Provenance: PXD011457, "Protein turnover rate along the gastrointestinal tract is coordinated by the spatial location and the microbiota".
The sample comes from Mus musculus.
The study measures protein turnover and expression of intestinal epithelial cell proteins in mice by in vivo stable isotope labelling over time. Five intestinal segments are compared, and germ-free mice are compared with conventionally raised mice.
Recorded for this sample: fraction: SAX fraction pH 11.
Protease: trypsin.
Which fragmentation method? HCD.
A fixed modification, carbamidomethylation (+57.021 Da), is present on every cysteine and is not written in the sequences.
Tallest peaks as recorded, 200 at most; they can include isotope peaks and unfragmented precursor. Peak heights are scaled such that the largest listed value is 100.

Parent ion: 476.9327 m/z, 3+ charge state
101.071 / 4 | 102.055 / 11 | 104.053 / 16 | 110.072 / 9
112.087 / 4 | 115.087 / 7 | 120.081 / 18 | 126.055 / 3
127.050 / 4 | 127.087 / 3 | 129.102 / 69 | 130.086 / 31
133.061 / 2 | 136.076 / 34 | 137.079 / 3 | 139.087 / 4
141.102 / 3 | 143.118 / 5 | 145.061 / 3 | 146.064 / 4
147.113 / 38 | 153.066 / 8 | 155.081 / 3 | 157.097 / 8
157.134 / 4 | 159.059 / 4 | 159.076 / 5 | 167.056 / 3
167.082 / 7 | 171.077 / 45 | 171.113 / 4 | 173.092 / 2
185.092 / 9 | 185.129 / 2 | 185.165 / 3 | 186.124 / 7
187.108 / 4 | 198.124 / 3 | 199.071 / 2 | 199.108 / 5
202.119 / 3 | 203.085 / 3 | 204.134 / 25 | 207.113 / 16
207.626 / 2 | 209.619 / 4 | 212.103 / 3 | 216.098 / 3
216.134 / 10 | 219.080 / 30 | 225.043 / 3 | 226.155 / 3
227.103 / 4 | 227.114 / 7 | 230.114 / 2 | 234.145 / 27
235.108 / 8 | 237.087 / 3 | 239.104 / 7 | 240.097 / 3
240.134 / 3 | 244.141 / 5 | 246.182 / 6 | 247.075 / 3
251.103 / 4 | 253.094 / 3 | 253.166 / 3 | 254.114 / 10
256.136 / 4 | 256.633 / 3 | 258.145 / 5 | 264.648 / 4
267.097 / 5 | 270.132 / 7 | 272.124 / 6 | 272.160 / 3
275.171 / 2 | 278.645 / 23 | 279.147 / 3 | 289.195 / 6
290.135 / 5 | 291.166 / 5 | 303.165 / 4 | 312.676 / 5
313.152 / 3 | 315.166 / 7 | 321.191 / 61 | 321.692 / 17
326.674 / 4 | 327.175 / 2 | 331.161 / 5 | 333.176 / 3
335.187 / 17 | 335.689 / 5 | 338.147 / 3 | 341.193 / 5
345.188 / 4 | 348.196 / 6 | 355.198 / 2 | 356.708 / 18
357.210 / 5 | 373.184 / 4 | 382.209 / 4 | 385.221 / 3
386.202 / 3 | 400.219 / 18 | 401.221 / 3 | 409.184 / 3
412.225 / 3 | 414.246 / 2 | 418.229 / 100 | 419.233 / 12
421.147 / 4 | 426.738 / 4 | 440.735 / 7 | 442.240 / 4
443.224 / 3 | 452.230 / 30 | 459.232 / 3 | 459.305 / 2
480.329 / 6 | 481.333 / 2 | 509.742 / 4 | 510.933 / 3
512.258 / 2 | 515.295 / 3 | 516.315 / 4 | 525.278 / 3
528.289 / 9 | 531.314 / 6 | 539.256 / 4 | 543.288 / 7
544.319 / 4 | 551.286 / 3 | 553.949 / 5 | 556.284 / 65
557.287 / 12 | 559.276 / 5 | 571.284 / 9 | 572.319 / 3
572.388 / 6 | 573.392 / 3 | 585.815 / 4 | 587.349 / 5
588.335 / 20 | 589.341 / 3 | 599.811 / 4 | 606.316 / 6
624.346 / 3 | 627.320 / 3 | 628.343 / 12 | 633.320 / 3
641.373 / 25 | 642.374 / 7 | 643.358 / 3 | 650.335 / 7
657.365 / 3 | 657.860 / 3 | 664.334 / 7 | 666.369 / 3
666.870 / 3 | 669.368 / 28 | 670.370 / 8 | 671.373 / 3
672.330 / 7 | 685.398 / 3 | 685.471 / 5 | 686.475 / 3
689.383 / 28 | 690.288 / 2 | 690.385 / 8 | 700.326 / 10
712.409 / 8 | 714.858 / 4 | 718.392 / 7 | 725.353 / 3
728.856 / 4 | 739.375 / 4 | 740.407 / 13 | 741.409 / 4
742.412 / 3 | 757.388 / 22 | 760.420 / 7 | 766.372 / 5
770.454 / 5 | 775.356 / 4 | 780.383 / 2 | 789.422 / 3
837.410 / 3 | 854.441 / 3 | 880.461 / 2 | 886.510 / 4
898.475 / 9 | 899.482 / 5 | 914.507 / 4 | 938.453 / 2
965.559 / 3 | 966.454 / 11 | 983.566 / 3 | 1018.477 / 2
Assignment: PSRTNLATGLPSSK
Probability: 99%
Other candidates: none close
Theoretical neutral mass: 1427.7732 Da | Precursor error: +2.1 ppm | Share of listed intensity explained: 46% | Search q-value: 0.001 | Taxon: Mus musculus | Neutral mass: 1427.776 Da | Termini: one end was not made by the enzyme | Order not fixed by the main ion series: P11-S12
Interpreted peaks: {"147.113": "y1", "234.145": "y2", "418.229": "y4", "209.619": "y4++", "531.314": "y5", "588.335": "y6", "689.383": "y7", "760.420": "y8", "666.369": "y13++", "185.092": "b2", "341.193": "b3", "442.240": "b4", "556.284": "b5", "278.645": "b5++", "669.368": "b6", "335.187": "b6++", "740.407": "b7", "898.475": "b9", "129.102": "y1-H2O", "130.086": "y1-NH3", "216.134": "y2-H2O", "303.165": "y3-H2O", "400.219": "y4-H2O", "657.365": "y13-H2O++", "657.860": "y13-NH3++", "167.082": "b2-H2O", "539.256": "b5-NH3", "270.132": "b5-NH3++", "326.674": "b6-NH3++", "412.225": "b8-H2O++", "880.461": "b9-H2O", "440.735": "b9-H2O++", "157.097": "a2", "414.246": "a4", "528.289": "a5", "641.373": "a6", "712.409": "a7", "212.103": "internal ATG-H2O", "230.114": "internal ATG", "254.114": "internal PSS-H2O", "272.124": "internal PSS", "272.160": "internal TGL", "327.175": "internal SRT-H2O", "345.188": "internal SRT", "355.198": "internal GLPS", "459.232": "internal SRTN", "112.087": "imm(R-NH3)", "279.147": "b5++ M+1", "335.689": "b6++ M+1", "401.221": "y4-H2O M+1", "419.233": "y4 M+1", "557.287": "b5 M+1", "589.341": "y6 M+1", "642.374": "a6 M+1", "666.870": "y13++ M+1", "670.370": "b6 M+1", "671.373": "b6 M+2", "690.385": "y7 M+1", "741.409": "b7 M+1", "742.412": "b7 M+2", "899.482": "b9 M+1"}